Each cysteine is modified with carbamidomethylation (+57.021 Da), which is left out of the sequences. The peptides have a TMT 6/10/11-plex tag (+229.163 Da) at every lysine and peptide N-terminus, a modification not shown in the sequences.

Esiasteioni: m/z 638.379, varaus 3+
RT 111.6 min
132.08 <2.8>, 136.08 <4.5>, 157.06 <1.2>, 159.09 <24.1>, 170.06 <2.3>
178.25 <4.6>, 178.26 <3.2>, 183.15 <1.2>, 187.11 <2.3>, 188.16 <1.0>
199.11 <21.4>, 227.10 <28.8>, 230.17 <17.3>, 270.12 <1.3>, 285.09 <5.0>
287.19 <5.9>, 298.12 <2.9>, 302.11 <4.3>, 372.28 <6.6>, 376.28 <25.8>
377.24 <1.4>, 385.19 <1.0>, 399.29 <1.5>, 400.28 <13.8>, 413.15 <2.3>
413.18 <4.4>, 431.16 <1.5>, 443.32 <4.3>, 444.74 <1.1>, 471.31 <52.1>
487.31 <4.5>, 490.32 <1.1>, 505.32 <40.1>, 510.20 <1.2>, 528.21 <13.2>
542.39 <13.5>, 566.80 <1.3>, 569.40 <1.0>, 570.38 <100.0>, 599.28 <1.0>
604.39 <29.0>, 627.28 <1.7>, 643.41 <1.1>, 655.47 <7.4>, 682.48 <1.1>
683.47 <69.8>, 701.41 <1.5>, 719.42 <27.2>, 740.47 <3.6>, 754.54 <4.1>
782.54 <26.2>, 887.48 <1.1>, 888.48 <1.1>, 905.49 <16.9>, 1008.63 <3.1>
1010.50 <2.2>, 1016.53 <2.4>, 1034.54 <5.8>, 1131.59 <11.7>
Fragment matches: {"570.38": "b4", "683.47": "b5", "471.31": "b3", "505.32": "y2", "604.39": "y3", "227.10": "internal-PE", "719.42": "y4", "782.54": "b6", "376.28": "y1", "159.09": "imm. W", "199.11": "internal-PE-CO", "230.17": "tag ion", "905.49": "y5", "400.28": "b2", "542.39": "a4", "528.21": "internal-PEWD", "1131.59": "y7", "655.47": "a5", "372.28": "a2", "287.19": "b1", "1034.54": "y6", "487.31": "y2-H2O", "413.18": "internal-PEW", "302.11": "internal-WD", "443.32": "a3", "754.54": "a6", "1008.63": "b8", "1016.53": "y6-H2O", "413.15": "internal-EWD-H2O", "627.28": "internal-PEWDV", "701.41": "y4-H2O", "431.16": "internal-EWD", "888.48": "y5-H2O isotope", "887.48": "y5-H2O", "444.74": "y5-NH3 2+"}
Candidate: GIAVIVPEWDVEK
Conf.: near certain
Modifications: only the fixed ones
Formula: C84[13C]8H147N17[15N]2O24
Monoisotopic mass: 1912.1075 Da
Explained intensity: 92%
Protein match: Pyruvate:ferredoxin oxidoreductase (Dhaf_0054, B8FY18)
Residues: 678-690
Protein's organism: Desulfitobacterium hafniense
Observed mass: 1912.115 Da
Order taken from the database: none

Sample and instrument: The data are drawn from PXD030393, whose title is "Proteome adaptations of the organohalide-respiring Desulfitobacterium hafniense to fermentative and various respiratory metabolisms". Derived from Desulfitobacterium hafniense DCB-2. The sample: strain: DCB-2; material: cells; extract: OFF-Gel peptide fraction; fraction: 01. Proteins were proteolysed with trypsin. Acquisition details: instrument Orbitrap Fusion Lumos, fragmentation HCD.